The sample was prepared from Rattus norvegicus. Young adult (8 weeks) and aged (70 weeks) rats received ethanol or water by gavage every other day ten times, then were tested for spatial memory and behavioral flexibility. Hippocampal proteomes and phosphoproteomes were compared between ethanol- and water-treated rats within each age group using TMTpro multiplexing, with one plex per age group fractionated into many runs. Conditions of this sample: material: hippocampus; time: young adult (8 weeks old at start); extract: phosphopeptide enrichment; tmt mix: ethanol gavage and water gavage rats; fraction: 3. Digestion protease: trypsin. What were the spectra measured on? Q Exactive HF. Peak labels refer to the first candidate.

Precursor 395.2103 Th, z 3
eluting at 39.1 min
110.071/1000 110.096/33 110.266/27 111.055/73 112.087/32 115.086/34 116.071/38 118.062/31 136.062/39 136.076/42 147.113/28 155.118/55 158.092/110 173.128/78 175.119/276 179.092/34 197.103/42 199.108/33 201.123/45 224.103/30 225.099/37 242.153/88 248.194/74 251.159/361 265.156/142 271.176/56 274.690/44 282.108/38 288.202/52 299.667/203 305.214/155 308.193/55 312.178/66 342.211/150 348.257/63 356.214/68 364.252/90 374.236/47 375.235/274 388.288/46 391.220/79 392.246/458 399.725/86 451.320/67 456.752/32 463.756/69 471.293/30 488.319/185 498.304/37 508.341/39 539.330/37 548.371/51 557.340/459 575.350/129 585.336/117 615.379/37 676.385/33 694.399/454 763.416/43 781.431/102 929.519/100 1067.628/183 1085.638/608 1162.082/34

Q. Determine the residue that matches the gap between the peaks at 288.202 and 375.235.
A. The gap is 87.033, which matches serine (S), residue mass 87.032.

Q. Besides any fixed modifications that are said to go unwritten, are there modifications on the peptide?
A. Yes; a TMTpro tag on the N-terminus and phosphorylation on S3.

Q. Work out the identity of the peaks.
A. 175.119 y1+ | 288.202 y2+ | 375.235 y3+ | 488.319 y4+ | 392.246 b1+ | 265.156 b2++ | 158.092 y1-NH3+ | 271.176 y2-NH3+ | 471.293 y4-NH3+ | 557.340 y5-H3PO4+ | 694.399 y6-H3PO4+ | 299.667 b3-H3PO4++ | 399.725 b5-H3PO4++ | 364.252 a1+ | 173.128 int LS-CO | 201.123 int LS | 110.071 imm(H) | 112.087 imm(R-NH3) | 305.214 whole tag

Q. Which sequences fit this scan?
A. (+304.21)-SHS(+79.97)LSIR
How sure: 0.98
Lower-ranked matches: nothing close

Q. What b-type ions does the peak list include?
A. b1 and b2.

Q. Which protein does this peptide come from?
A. WD repeat-containing protein 37 (Wdr37, A0ABK0LE87), residues 20 to 26.

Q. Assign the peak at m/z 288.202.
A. m/z 288.202 is assigned as y2+, that is, the last 2 residues (IR), charge 1+.

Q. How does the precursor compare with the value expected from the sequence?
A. The mass error is +0.7 ppm, as the calculated m/z is 395.2100.